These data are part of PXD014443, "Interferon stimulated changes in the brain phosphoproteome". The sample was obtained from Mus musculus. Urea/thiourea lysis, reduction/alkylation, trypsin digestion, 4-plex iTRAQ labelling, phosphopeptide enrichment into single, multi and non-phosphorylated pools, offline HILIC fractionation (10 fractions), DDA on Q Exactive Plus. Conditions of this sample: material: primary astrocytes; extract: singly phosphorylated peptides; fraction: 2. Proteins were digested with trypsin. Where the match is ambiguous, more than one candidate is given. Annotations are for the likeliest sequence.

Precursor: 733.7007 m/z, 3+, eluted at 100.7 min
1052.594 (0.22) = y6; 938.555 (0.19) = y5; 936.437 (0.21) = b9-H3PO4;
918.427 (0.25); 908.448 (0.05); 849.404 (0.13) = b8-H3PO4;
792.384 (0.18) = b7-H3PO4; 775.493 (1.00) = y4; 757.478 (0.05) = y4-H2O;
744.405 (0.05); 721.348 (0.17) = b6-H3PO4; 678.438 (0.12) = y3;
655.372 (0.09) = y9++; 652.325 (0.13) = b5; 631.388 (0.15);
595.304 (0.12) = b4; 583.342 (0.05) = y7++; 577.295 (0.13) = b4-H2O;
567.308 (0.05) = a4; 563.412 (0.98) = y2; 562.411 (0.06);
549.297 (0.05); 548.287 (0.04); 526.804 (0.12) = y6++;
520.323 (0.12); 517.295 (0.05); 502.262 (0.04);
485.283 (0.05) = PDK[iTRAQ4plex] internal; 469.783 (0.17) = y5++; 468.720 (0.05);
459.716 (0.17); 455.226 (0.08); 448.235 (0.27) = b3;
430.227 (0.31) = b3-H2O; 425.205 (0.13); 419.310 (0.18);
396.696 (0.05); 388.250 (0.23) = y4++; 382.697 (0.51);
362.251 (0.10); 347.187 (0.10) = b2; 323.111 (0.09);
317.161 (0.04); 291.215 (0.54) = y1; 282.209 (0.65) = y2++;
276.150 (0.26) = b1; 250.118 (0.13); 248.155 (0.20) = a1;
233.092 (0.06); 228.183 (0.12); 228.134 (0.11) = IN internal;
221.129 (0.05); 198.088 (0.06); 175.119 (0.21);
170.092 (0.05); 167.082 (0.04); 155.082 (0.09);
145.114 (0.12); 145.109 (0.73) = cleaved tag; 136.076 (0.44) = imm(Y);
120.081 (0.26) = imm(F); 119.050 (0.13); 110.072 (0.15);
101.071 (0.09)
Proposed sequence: [iTRAQ4plex]-MATFGS[Phospho]AGSINYPDK[iTRAQ4plex]K[iTRAQ4plex]
Reliability: firm
PTMs: an iTRAQ 4-plex tag on the N-terminus, phosphorylation on S6, an iTRAQ 4-plex tag on K15 and an iTRAQ 4-plex tag on K16; Calculated monoisotopic mass: 2198.0808 Da; Error: -0.3 ppm; Intensity explained: 70%; Bond coverage: 13 of 15; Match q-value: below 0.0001; Taxon: Mus musculus; Measured neutral mass: 2198.080 Da; Order not fixed by the main ion series: S6-A7, G8-S9